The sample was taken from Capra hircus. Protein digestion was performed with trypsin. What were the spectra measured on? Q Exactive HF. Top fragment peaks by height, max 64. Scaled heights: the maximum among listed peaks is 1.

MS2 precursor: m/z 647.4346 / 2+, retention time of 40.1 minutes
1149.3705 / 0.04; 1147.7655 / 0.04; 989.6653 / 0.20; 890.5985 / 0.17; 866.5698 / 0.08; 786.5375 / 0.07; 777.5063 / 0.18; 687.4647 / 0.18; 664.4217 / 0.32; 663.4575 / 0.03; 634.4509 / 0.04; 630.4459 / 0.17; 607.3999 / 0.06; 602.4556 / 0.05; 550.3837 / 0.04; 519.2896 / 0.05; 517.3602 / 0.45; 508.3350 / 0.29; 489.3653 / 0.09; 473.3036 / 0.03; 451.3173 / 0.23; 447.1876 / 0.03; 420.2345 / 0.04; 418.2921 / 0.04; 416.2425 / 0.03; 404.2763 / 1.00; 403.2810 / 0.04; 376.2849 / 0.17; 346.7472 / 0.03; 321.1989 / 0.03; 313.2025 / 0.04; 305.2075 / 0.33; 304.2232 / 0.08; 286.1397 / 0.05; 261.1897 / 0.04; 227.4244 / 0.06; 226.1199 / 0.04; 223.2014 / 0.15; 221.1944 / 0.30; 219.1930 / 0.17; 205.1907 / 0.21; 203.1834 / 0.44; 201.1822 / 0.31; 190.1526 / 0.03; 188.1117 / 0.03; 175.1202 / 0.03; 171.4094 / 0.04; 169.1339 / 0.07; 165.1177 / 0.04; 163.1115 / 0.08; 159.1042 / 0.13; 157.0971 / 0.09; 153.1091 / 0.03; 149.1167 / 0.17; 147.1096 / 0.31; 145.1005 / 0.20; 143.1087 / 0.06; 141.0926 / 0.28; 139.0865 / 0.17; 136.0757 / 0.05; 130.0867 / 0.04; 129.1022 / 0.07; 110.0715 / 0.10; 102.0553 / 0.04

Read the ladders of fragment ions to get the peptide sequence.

The 2+ precursor at m/z 647.4346 corresponds to a neutral mass of 1292.855 Da.

y ladder as read from the C-terminus, with water plus a proton (19.018) as the base:
y1 451.3173: +432.2995 = K(+304.21)
y2 508.3350: +57.0177 = G
y3 607.3999: +99.0649 = V
y4 664.4217: +57.0218 = G
y5 777.5063: +113.0846 = L/I
y6 890.5985: +113.0922 = L/I
The gap from the last y ion to the whole peptide (MH+) is 403.26, which corresponds to V with the terminal +304.21

b ladder as read from the N-terminus, with a proton (1.007) as the base:
b1 404.2763: +403.2690 = V with the terminal +304.21
b2 517.3602: +113.0839 = L/I
b3 630.4459: +113.0857 = L/I
b4 687.4647: +57.0188 = G
b5 786.5375: +99.0728 = V
The last b ion falls 489.31 short of MH+ minus water, which corresponds to a gap (could be G + K(+304.21), in either order)

[iTRAQ8plex]-VLIGVGK[iTRAQ8plex], calculated mass 1292.864 Da, is the peptide that was matched. These steps cannot tell L from I.

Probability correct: 95%
Matched peaks: 451.3173 = y1, 508.3350 = y2, 607.3999 = y3, 664.4217 = y4, 777.5063 = y5, 890.5985 = y6, 404.2763 = b1, 517.3602 = b2, 630.4459 = b3, 687.4647 = b4, 786.5375 = b5, 376.2849 = a1, 489.3653 = a2, 602.4556 = a3, 129.1022 = internal GV-CO, 157.0971 = internal GV, 305.2075 = cleaved tag